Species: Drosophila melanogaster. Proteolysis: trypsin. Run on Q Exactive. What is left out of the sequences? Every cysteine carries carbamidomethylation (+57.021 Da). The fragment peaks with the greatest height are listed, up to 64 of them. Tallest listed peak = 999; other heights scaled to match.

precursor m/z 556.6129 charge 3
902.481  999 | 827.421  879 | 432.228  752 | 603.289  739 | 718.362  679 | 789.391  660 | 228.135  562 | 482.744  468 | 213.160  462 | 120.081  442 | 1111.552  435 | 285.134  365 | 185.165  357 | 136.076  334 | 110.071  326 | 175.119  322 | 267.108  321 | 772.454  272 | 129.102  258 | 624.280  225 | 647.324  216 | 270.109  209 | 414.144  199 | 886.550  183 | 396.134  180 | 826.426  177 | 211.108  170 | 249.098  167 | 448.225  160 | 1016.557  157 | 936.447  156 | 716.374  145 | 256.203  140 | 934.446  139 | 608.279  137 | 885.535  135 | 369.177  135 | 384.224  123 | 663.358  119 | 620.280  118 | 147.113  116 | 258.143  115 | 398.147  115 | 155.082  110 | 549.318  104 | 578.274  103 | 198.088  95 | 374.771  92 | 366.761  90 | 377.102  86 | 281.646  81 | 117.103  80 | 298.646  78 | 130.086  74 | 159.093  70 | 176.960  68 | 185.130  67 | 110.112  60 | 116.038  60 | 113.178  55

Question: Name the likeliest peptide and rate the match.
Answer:
1) EHM[+15.9949]PIINTLGNPGMK	confident, 99%

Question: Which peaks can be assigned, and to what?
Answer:
- 147.113: y1+
- 432.228: y4+
- 603.289: y6+
- 716.374: y7+
- 267.108: b2+
- 414.144: b3+
- 624.280: b5+
- 129.102: y1-H2O+
- 130.086: y1-NH3+
- 249.098: b2-H2O+
- 396.134: b3-H2O+
- 934.446: b8-H2O+
- 110.071: Imm-H

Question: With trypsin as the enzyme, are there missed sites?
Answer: No.